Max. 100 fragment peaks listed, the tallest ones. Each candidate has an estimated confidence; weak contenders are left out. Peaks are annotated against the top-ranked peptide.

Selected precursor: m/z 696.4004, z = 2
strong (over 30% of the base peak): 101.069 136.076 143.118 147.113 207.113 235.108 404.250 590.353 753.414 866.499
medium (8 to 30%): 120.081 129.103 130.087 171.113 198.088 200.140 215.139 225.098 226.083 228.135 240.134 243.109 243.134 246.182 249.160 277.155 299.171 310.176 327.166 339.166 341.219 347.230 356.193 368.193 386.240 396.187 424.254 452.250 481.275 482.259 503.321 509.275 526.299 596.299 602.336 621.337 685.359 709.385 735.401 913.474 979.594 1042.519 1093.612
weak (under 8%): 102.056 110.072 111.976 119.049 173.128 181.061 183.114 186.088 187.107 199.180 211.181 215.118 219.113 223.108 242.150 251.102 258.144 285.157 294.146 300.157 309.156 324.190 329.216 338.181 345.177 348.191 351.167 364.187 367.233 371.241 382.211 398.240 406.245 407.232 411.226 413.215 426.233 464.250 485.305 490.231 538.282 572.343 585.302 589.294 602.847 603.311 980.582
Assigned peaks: 147.113 [y1 +K], 246.182 [y2 +V], 347.230 [y3 +T], 404.250 [y4 +G], 503.321 [y5 +V], 590.353 [y6 +S], 753.414 [y7 +Y], 866.499 [y8 +L], 171.113 [b2 +GI], 299.171 [b3 +Q], 413.215 [b4 +N], 526.299 [b5 +L], 129.103 [y1-H2O], 130.087 [y1-NH3], 329.216 [y3-H2O], 386.240 [y4-H2O], 485.305 [y5-H2O], 572.343 [y6-H2O], 735.401 [y7-H2O], 602.336 [y11-H2O++], 396.187 [b4-NH3], 509.275 [b5-NH3], 143.118 [a2], 187.107 [SV internal], 200.140 [NL-CO internal], 223.108 [YS-CO internal], 228.135 [NL internal], 240.134 [VGT-H2O internal], 242.150 [IQ internal], 243.109 [QN internal], 249.160 [LY-CO internal], 251.102 [YS internal], 258.144 [VGT internal], 277.155 [LY internal], 341.219 [NLL internal], 345.177 [SVGT internal], 356.193 [IQN internal], 364.187 [LYS internal], 136.076 [Y immonium]
Possible sequences:
* GIQNLLYSVGTVK, probability 99%
Theoretical neutral mass: 1390.7820 Da
Precursor mass error: +3.0 ppm
Bonds covered: 11 of 12
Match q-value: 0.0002
Protein match: HDOD domain-containing protein (TPE_2293, S5ZQ42)
Residues: 305-317
Neutral mass: 1390.786 Da
Order not fixed by the main ion series: G1-I2
Probably co-isolated: AYLEGFLNATYK (2+, m/z 695.36): 235.108 [b2], 310.176 [y2], 348.191 [b3], 411.226 [y3], 482.259 [y4], 709.385 [y6], 913.474 [y8], 1042.519 [y9]

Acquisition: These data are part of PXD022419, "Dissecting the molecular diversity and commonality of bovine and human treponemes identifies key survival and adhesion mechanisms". Sample conditions: organism: Treponema pedis; material: cell pellet. Enzyme used for proteolysis: trypsin. Mass spectrometer: Q Exactive.